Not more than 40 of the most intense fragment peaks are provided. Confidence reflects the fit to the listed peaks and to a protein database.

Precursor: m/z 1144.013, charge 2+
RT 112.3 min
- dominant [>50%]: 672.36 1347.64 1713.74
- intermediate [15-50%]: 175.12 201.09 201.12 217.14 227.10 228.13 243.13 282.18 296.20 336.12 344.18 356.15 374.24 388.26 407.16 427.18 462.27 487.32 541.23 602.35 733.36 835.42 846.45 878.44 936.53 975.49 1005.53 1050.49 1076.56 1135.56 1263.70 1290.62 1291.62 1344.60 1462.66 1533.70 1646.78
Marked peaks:
y1+ +R	175.12
a2+	217.14
Proposed peptide: MIAVNWNTQEDMTNMFWR (low)

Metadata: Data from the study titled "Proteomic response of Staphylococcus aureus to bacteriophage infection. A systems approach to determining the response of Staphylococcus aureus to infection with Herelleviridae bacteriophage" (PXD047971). Species: Staphylococcus aureus. Recorded for this sample: strain: SA191REV (sequence type 239); material: cells; medium: LB. The digesting enzyme was trypsin. Acquisition was done on Q Exactive HF.